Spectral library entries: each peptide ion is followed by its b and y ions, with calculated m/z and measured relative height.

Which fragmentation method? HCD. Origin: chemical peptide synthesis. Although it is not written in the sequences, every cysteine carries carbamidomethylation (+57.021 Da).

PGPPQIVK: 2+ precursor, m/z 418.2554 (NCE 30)
mz=147.1128 int=360 <y1>
mz=155.0815 int=440 <b2>
mz=244.1656 int=50 <y4²⁺>
mz=246.1812 int=140 <y2>
mz=252.1343 int=60 <b3>
mz=292.6920 int=30 <y5²⁺>
mz=341.2183 int=819 <y6²⁺>
mz=349.1870 int=30 <b4>
mz=359.2653 int=80 <y3>
mz=369.7291 int=10 <y7²⁺>
mz=477.2456 int=340 <b5>
mz=487.3239 int=40 <y4>
mz=584.3766 int=509 <y5>
mz=590.3297 int=290 <b6>
mz=681.4294 int=659 <y6>
mz=689.3981 int=60 <b7>
mz=738.4509 int=999 <y7>

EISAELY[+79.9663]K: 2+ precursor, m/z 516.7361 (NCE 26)
mz=147.1128 int=30 <y1>
mz=243.1339 int=150 <b2>
mz=316.6382 int=10 <y4²⁺>
mz=330.1660 int=20 <b3>
mz=352.1568 int=30 <y5²⁺>
mz=390.1425 int=210 <y2>
mz=395.6728 int=210 <y6²⁺>
mz=401.2031 int=20 <b4>
mz=452.2148 int=20 <y7²⁺>
mz=503.2265 int=410 <y3>
mz=632.2691 int=370 <y4>
mz=703.3062 int=290 <y5>
mz=790.3383 int=999 <y6>
mz=903.4223 int=10 <y7>

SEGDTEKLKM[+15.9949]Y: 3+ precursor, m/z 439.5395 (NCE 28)
mz=182.0812 int=50 <y1>
mz=217.0819 int=270 <b2>
mz=274.1034 int=40 <b3>
mz=329.1166 int=120 <y2>
mz=349.6989 int=10 <y5²⁺>
mz=414.2202 int=10 <y6²⁺>
mz=457.2115 int=50 <y3>
mz=464.7440 int=160 <y7²⁺>
mz=522.2575 int=50 <y8²⁺>
mz=550.7682 int=999 <y9²⁺>
mz=570.2956 int=50 <y4>
mz=615.2896 int=160 <y10²⁺>
mz=698.3906 int=50 <y5>
mz=827.4332 int=20 <y6>
mz=928.4808 int=20 <y7>

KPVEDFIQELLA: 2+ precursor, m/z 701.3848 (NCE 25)
mz=203.1390 int=310 <y2>
mz=316.2231 int=40 <y3>
mz=325.2234 int=30 <b3>
mz=445.2657 int=20 <y4>
mz=454.2660 int=20 <b4>
mz=479.2556 int=70 <b8²⁺>
mz=543.7769 int=789 <b9²⁺>
mz=569.2930 int=20 <b5>
mz=573.3243 int=20 <y5>
mz=600.3190 int=999 <b10²⁺>
mz=656.8610 int=420 <b11²⁺>
mz=716.3614 int=30 <b6>
mz=829.4454 int=100 <b7>
mz=957.5040 int=80 <b8>
mz=1086.5466 int=310 <b9>
mz=1199.6306 int=370 <b10>

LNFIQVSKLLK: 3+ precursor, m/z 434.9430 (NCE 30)
mz=147.1128 int=999 <y1>
mz=228.1343 int=150 <b2>
mz=260.1969 int=639 <y2>
mz=373.2809 int=480 <y3>
mz=464.8131 int=130 <y8²⁺>
mz=488.2867 int=140 <b4>
mz=538.3474 int=160 <y9²⁺>
mz=588.4079 int=130 <y5>
mz=595.3688 int=120 <y10²⁺>
mz=687.4763 int=150 <y6>
mz=815.5349 int=120 <y7>
mz=928.6190 int=60 <y8>
mz=1043.6248 int=50 <b9>

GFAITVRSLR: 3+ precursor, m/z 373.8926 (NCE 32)
mz=175.1190 int=110 <y1>
mz=205.0972 int=80 <b2>
mz=276.1343 int=20 <b3>
mz=315.7059 int=20 <y5²⁺>
mz=366.2298 int=110 <y6²⁺>
mz=375.2350 int=40 <y3>
mz=422.7718 int=220 <y7²⁺>
mz=458.2903 int=999 <y8²⁺>
mz=731.4523 int=20 <y6>